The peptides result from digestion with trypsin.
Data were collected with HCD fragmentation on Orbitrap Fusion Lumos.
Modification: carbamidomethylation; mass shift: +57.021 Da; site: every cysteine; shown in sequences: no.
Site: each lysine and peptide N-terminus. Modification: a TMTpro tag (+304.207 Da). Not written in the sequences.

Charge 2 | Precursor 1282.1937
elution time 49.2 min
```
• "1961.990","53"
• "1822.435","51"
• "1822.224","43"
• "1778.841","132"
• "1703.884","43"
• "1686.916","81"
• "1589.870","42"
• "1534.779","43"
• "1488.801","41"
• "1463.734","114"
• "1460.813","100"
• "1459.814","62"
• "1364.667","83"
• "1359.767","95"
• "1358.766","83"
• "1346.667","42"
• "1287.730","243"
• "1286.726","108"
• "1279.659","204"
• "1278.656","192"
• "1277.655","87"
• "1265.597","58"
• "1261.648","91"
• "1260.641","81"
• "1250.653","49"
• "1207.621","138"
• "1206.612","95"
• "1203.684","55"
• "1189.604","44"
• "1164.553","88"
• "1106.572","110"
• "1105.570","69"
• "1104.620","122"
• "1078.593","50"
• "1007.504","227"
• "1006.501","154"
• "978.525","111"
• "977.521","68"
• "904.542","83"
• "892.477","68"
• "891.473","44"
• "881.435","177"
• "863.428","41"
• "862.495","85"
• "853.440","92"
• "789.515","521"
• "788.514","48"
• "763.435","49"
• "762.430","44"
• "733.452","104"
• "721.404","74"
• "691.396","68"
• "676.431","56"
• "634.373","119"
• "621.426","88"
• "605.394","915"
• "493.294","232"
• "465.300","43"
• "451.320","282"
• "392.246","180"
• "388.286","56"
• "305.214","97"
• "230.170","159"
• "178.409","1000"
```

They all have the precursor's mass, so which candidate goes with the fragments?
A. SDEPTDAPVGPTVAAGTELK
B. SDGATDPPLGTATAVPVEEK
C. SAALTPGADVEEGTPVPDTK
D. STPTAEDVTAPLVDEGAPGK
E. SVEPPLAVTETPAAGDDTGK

Best fit: D
Compare the matched b and y ions: 2 for A, 2 for B, 2 for C, 16 for D and 2 for E.

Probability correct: 99%
Peak identities: 451.32 (y1 +K); 605.39 (y3 +PG); 676.43 (y4 +A); 733.45 (y5 +G); 862.50 (y6 +E); 977.52 (y7 +D); 1286.73 (y10 +PLV); 392.25 (b1 +S); 493.29 (b2 +T); 691.40 (b4 +PT); 762.43 (b5 +A); 891.47 (b6 +E); 1006.50 (b7 +D); 1105.57 (b8 +V); 1206.61 (b9 +T); 1277.66 (b10 +A); 892.48 (y15-H2O²⁺); 465.30 (a2); 305.21 (tag ion); 1207.62 (b9+i)